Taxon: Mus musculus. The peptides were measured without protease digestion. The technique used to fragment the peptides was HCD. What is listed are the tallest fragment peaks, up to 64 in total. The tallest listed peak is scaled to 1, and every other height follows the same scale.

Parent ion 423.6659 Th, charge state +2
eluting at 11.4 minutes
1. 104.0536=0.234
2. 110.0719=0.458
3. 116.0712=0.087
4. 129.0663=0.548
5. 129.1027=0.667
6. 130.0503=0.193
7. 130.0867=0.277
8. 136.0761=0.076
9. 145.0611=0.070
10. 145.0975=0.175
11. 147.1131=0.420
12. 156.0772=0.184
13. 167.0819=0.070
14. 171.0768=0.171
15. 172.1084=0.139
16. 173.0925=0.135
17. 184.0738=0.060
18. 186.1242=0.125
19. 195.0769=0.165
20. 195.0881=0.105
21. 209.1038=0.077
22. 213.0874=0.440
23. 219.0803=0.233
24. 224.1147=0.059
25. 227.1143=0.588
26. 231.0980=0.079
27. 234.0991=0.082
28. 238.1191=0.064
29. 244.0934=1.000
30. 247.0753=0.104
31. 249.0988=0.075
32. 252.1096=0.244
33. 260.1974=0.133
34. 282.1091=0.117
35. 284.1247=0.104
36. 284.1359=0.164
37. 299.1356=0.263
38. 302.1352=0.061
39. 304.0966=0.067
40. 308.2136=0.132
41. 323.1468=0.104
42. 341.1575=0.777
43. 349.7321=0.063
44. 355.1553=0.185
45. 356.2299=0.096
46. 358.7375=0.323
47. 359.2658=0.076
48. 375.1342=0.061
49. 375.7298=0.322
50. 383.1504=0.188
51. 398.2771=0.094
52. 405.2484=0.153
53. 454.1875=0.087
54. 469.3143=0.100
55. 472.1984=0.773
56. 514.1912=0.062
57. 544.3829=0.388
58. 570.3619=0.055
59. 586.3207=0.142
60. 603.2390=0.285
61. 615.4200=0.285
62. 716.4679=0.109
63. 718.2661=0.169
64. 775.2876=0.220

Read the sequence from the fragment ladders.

Precursor: m/z 423.6659; charge: 2+; neutral mass: 845.317 Da.

y series (read from the C-terminus; start 19.018, water plus a proton):
y2 227.1143: +208.0965 = a gap consistent with A + H
y3 284.1359: +57.0216 = G
y4 341.1575: +57.0216 = G
y5 472.1984: +131.0409 = M
y6 603.2390: +131.0406 = M
y7 718.2661: +115.0271 = D
y8 775.2876: +57.0215 = G
Step from the final y ion to the whole peptide (MH+): 71.04 = A

For the b series, read from the N-terminus and start from a proton (1.007):
b ion 129.0663: +128.0590 = a gap consistent with Q, or A + G
b ion 244.0934: +115.0271 = D
b ion 375.1342: +131.0408 = M

The steps fix AGDMMGG(208.0965 Da), where a mass stands for residues that they leave open.

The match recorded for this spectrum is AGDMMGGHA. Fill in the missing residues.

- HA: calculated 208.096, observed 208.0965
Its calculated mass is 845.316 Da, and the precursor gives 845.317.

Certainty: high
Peaks accounted for: 104.0536 imm. M, 110.0719 imm. H, 129.0663 b2, 209.1038 y2-H2O, 227.1143 y2, 244.0934 b3, 252.1096 int. GGH, 284.1359 y3, 304.0966 int. GDM, 323.1468 y4-H2O, 341.1575 y4, 375.1342 b4, 383.1504 int. MGGH, 472.1984 y5, 603.2390 y6, 718.2661 y7, 775.2876 y8